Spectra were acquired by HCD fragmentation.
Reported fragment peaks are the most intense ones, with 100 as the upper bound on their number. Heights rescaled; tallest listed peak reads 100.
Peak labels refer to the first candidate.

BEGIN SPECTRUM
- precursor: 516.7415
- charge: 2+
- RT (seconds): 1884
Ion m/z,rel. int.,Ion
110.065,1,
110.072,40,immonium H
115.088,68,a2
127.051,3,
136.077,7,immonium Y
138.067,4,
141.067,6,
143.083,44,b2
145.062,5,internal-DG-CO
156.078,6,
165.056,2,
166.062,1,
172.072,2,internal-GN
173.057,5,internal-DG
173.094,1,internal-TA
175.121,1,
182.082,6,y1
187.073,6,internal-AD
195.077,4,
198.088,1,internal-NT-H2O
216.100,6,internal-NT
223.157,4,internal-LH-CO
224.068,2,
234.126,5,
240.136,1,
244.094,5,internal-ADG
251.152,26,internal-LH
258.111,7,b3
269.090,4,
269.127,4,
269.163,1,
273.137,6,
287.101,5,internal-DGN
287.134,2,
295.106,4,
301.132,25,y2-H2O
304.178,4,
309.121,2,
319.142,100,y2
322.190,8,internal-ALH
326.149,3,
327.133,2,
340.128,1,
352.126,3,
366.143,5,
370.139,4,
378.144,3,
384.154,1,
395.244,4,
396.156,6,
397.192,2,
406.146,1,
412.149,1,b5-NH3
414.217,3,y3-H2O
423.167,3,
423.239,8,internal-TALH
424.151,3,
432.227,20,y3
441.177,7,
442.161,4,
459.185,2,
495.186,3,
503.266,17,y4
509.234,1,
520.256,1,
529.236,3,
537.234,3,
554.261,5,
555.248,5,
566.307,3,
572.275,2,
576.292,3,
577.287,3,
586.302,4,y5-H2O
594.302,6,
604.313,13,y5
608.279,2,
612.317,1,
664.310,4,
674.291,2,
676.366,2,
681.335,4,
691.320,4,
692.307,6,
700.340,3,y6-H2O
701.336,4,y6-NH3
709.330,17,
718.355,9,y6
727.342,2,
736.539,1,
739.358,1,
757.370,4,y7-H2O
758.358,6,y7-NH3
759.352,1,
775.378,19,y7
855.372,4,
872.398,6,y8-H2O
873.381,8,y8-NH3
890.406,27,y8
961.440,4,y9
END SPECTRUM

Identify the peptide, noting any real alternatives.
AADGNTALHY
Match probability: 0.99